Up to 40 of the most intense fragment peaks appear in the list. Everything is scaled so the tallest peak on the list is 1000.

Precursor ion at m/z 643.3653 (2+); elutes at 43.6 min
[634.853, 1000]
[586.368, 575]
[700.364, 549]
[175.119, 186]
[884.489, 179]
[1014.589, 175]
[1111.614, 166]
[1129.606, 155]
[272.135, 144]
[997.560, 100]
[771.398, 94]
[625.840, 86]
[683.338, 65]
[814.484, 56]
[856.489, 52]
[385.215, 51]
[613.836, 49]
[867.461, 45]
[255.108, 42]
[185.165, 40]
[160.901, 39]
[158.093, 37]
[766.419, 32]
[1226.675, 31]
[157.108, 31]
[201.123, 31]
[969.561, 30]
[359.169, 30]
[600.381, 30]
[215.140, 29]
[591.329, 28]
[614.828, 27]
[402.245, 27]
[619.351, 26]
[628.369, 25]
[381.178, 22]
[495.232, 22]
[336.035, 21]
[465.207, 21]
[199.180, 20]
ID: RDSLIDALLNR
Certainty: 0.99
Alternative assignments: n/a
Modified residues: none; Chemical formula: C54H96N18O18; Monoisotopic mass: 1284.7150 Da; Mass error: +0.8 ppm; Explained intensity: 87%; Bond coverage: 9 of 10; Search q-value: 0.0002; Neutral mass: 1284.716 Da
What each peak is: 175.119 [y1] | 402.245 [y3] | 586.368 [y5] | 814.484 [y7] | 1014.589 [y9] | 1129.606 [y10] | 272.135 [b2] | 359.169 [b3] | 700.364 [b6] | 771.398 [b7] | 884.489 [b8] | 997.560 [b9] | 1111.614 [b10] | 157.108 [y1-H2O] | 158.093 [y1-NH3] | 385.215 [y3-NH3] | 255.108 [b2-NH3] | 683.338 [b6-NH3] | 867.461 [b8-NH3] | 856.489 [a8] | 634.853 [prec-NH3^2] | 201.123 [int. SL]

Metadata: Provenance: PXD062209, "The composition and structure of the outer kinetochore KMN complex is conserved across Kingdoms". Sample: Arabidopsis thaliana. Sample conditions: material: cell suspension culture; extract: GSrhino affinity purification, on-bead digest. The protease here was trypsin. Spectra from Q Exactive.